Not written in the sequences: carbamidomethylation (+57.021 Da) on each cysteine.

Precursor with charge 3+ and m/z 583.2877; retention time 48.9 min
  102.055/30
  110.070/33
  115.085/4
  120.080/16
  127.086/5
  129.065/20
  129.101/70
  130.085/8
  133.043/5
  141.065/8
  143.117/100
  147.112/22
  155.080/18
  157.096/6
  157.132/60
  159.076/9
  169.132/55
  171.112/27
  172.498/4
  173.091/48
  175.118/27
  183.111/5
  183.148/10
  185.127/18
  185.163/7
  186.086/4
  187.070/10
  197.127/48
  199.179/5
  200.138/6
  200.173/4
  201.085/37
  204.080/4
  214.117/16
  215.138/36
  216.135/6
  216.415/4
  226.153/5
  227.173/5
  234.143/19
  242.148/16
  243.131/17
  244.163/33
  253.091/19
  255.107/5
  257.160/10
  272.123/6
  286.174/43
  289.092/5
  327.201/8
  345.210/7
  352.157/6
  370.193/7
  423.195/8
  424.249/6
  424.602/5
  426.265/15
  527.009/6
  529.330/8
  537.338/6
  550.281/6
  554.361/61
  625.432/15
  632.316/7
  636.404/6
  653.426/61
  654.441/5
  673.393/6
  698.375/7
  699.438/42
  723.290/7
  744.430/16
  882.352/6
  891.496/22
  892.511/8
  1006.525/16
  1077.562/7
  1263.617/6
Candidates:
#1 AEAGGVDAADFAEKLQR | confident
Modifications: none
Calculated monoisotopic mass: 1746.8537 Da
Mass error: -7.1 ppm
Explained intensity: 18%
Cleavages seen: 9 of 16
Protein: Peptide chain release factor 2 (prfB, Q53915)
Location: 133-149
Protein's organism: Streptomyces coelicolor
Stretches of unproven order: A1-E2, G4-V6, D7-A8, E13-Q16
Assignments: 102.055 (immonium E), 120.080 (immonium F), 173.091 (a2), 175.118 (y1), 201.085 (b2), 272.123 (b3), 632.316 (y11++), 673.393 (y5), 744.430 (y6), 891.496 (y7), 1006.525 (y8), 1077.562 (y9), 1263.617 (y11)

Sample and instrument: Species sampled: Streptomyces coelicolor A3(2). Recorded for this sample: strain: A3(2); material: 70S ribosome fraction; genotype: wblC deletion mutant; treatment: tetracycline; dose: 0.25 µg/ml; time: 2 h. The sample was digested using trypsin. Acquired on Q Exactive with HCD.